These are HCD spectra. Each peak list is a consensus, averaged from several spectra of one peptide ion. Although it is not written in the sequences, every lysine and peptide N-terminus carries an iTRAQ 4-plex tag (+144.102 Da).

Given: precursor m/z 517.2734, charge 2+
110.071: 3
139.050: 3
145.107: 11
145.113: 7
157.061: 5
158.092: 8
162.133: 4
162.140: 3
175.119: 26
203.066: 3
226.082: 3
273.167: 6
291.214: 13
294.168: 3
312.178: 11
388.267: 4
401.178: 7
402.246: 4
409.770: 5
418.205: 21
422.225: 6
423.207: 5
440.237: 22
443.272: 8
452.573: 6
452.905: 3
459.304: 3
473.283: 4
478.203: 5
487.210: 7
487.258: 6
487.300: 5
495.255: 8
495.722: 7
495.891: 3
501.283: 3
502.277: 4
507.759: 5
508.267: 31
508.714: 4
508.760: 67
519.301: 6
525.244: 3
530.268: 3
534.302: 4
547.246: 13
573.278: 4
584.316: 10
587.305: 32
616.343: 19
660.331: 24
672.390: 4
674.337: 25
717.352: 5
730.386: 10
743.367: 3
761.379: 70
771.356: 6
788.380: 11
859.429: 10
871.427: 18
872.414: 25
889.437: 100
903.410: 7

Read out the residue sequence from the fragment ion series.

The precursor at m/z 517.2734 with charge 2+ has a neutral mass of 1032.532 Da.

y ions, from the C-terminus, starting at water plus a proton (19.018):
y1 175.119: +156.101 = R
y3 418.205: +243.086 = perhaps D + Q, or E + N, or G + W (order unknown)
y4 547.246: +129.041 = E
y5 660.331: +113.085 = L/I
y6 761.379: +101.048 = T
What is left from the last y ion to MH+: 272.16 = Q with the terminal +144.10

Reading the b ions from the N-terminus, with a proton (1.007) as the start:
b1 273.167: +272.160 = Q with the terminal +144.10
b3 487.300: +214.133 = perhaps L/I + T (order unknown)
b4 616.343: +129.043 = E
b5 730.386: +114.043 = N
b6 859.429: +129.043 = E
The whole peptide (MH+ - H2O) lies 156.10 above the last b ion, matching R

The spectrum matches QTLENER, whose calculated mass is 1032.532 Da. Note that the steps do not separate L from I.

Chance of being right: 0.99
Peak labels:
y1: 175.119
y3: 418.205
y4: 547.246
y5: 660.331
y6: 761.379
b1: 273.167
b3: 487.300
b4: 616.343
b5: 730.386
b6: 859.429
y1-17: 158.092
y3-17: 401.178
y6-18: 743.367
a3: 459.304
p-18^2: 508.267
p-17^2: 508.760
cleaved tag: 145.107